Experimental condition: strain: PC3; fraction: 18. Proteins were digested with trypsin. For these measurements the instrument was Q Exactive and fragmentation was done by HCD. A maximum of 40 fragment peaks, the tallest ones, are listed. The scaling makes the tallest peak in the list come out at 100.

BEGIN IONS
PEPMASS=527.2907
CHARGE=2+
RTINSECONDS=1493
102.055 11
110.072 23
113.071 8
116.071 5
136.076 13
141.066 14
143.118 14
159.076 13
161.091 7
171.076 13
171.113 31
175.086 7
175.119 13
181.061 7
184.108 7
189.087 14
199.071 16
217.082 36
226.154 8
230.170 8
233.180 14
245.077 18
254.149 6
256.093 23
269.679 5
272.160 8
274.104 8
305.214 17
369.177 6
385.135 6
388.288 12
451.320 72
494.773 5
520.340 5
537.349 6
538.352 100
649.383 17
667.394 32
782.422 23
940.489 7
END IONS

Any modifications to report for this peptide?
Yes. Present: a TMTpro tag on K7.

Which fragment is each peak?
538.352: y2, 451.320: y1, 217.082: int TD, 667.394: y3, 171.113: b2, 782.422: y4, 256.093: int GTD-H2O, 245.077: int DE, 305.214: cleaved tag, 649.383: y3-H2O, 199.071: int TD-H2O, 143.118: a2, 189.087: int TD-CO, 141.066: int GT-H2O, 159.076: int GT, 102.055: imm. E, 272.160: b3, 274.104: int GTD, 940.489: y6, 369.177: b4-H2O, 254.149: b3-H2O, 520.340: y2-H2O

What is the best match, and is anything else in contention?
LGTDESK(+304.21) [near certain]

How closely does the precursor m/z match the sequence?
Compared with the calculated m/z (527.2910), the error amounts to -0.6 ppm.

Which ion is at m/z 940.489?
Assignment for m/z 940.489: y6, i.e. the last 6 residues (GTDESK), charge 1+.